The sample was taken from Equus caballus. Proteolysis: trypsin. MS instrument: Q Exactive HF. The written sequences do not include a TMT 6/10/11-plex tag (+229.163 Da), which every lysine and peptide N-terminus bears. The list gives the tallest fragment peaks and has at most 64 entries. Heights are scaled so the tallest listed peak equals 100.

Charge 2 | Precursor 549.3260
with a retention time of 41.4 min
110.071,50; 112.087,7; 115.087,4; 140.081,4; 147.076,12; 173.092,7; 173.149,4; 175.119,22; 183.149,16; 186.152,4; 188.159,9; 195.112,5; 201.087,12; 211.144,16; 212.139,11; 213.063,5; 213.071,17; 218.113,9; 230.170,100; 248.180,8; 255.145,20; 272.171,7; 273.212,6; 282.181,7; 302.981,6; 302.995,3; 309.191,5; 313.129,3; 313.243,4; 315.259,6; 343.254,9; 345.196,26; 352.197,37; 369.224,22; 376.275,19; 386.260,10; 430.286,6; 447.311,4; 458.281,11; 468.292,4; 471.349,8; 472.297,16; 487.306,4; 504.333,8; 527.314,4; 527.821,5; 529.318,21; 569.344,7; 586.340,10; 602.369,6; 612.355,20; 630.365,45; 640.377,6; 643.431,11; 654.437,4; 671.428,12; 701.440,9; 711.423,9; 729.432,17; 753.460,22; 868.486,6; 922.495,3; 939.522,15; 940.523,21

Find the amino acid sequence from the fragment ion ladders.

From precursor m/z 549.3260 and charge 2+, the neutral mass comes to 1096.637 Da.

y-ion series, C-terminus onward, starting at 19.018 (water plus a proton):
y1 175.119: +156.101 = R
y2 272.171: +97.052 = P
y3 369.224: +97.053 = P
y4 468.292: +99.068 = V
y5 569.344: +101.052 = T
y6 640.377: +71.033 = A
y7 753.460: +113.083 = L/I
Spacing between the final y ion and MH+: 344.18 = D with the terminal +229.16

Start at 1.007 (a proton) and follow the b series from the N-terminus:
b1 345.196: +344.189 = D with the terminal +229.16
b2 458.281: +113.085 = L/I
b3 529.318: +71.037 = A
b4 630.365: +101.047 = T
b5 729.432: +99.067 = V
Delta (MH+ - H2O - last b): 350.20 = an unresolved gap

The peptide matched here is DLATVPPR; its mass is calculated as 1096.644 Da. Telling L from I takes more than these masses.

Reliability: 0.99
Peak identities:
| m/z | ion |
|---|---|
| 112.087 | immonium R-NH3 |
| 175.119 | y1 |
| 230.170 | tag ion |
| 255.145 | y2-NH3 |
| 272.171 | y2 |
| 345.196 | b1 |
| 352.197 | y3-NH3 |
| 369.224 | y3 |
| 430.286 | a2 |
| 458.281 | b2 |
| 468.292 | y4 |
| 529.318 | b3 |
| 569.344 | y5 |
| 602.369 | a4 |
| 612.355 | b4-H2O |
| 630.365 | b4 |
| 640.377 | y6 |
| 701.440 | a5 |
| 711.423 | b5-H2O |
| 729.432 | b5 |
| 753.460 | y7 |